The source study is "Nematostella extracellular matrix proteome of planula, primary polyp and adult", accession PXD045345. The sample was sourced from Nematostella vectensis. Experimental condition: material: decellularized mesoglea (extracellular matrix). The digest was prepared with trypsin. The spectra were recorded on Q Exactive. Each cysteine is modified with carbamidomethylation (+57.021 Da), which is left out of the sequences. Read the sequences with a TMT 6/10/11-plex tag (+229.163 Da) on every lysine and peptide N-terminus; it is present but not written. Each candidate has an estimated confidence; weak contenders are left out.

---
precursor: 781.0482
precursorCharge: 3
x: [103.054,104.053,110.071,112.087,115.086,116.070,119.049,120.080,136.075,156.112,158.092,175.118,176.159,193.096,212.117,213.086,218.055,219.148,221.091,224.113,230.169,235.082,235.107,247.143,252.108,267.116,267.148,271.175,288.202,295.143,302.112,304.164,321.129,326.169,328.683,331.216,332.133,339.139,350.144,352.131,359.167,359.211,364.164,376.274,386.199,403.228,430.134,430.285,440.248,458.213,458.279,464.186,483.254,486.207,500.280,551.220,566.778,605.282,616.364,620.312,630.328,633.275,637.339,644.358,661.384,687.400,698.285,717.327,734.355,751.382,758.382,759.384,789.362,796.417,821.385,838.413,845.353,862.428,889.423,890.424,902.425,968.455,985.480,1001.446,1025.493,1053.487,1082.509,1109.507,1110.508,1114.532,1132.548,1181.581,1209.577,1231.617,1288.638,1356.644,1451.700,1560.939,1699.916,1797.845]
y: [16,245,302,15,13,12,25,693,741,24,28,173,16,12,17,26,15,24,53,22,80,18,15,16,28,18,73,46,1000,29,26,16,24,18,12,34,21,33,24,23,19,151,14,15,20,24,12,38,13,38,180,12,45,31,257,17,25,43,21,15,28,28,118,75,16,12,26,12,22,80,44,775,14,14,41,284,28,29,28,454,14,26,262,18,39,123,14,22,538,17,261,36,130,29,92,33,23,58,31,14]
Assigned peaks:
175.12 y1 +R
288.20 y2 +L
403.23 y3 +D
500.28 y4 +P
637.34 y5 +H
751.38 y6 +N
838.41 y7 +S
985.48 y8 +F
1132.55 y9 +F
566.78 y9^2
1231.62 y10 +V
1288.64 y11 +G
1451.70 y12 +Y
359.21 b1 +E
458.28 b2 +V
644.36 b3 +W
759.38 b4 +D
890.42 b5 +M
1053.49 b6 +Y
1110.51 b7 +G
1209.58 b8 +V
1356.64 b9 +F
158.09 y1-NH3
271.18 y2-NH3
386.20 y3-NH3
483.25 y4-NH3
620.31 y5-NH3
734.36 y6-NH3
821.39 y7-NH3
968.46 y8-NH3
1114.53 y9-H2O
331.22 a1
430.29 a2
616.36 a3
862.43 a5
1025.49 a6
1082.51 a7
1181.58 a8
193.10 int. YG-CO
213.09 int. PD
219.15 int. VF-CO
221.09 int. YG
224.11 int. NH-CO
235.11 int. FS
247.14 int. VF
252.11 int. NH
267.15 int. FF-CO
295.14 int. FF
302.11 int. WD
304.16 int. GVF
321.13 int. SNH-H2O
326.17 int. PDL
339.14 int. SNH
350.14 int. HPD
352.13 int. MYG
464.19 int. NHPD
486.21 int. FSNH
104.05 imm M
110.07 imm H
112.09 imm R-NH3
120.08 imm F
136.08 imm Y
230.17 whole tag
Sequence: EVWDMYGVFFSNHPDLR
Chance of being right: 99%
Formula: C106[13C]4H154N25[15N]O29S
Precursor mass error: +1.2 ppm
Share of listed intensity explained: 91%
Cleavages seen: 16 of 16
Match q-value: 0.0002
Source protein: NADH dehydrogenase [ubiquinone] iron-sulfur protein 3, mitochondrial (NEMVEDRAFT_v1g25207, A7SGV0)
Species: Nematostella vectensis